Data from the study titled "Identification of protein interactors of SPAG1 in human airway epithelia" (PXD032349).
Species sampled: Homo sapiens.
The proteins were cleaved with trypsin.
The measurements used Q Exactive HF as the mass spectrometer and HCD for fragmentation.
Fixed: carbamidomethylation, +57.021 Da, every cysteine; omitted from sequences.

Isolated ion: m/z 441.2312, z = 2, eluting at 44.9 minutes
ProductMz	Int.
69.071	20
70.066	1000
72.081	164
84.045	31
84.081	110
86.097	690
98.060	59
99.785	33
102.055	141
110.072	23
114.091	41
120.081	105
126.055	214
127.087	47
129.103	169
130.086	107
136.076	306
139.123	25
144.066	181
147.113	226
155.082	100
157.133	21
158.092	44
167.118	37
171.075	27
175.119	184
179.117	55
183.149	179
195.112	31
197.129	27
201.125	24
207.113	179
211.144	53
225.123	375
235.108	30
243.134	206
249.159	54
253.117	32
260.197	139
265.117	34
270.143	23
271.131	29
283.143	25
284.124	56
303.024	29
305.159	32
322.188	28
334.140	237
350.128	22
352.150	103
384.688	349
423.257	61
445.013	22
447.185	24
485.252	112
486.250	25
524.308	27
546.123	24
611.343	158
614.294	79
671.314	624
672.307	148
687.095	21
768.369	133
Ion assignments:
P immonium 70.07
E-H2O immonium 84.05
L/I immonium 86.10
E immonium 102.06
F immonium 120.08
PG-CO internal 127.09
Y immonium 136.08
PG internal 155.08
y1-NH3 158.09
y1 175.12
a2 183.15
b2 211.14
PGE internal 284.12
y2-NH3 305.16
y2 322.19
y6++ 384.69
PGEY internal 447.19
y3 485.25
y4 614.29
y5 671.31
y6 768.37
Putative IDs:
- LPGEYFR | 99%
Formula: C42H60N10O11 | Mass error: +4.0 ppm | Intensity explained: 55% | Protein match: Sulfotransferase 2B1 (SULT2B1, O00204) | Protein positions: 27-33 | Protein's organism: Homo sapiens | Observed mass: 880.448 Da | Order not shown by the fragments: none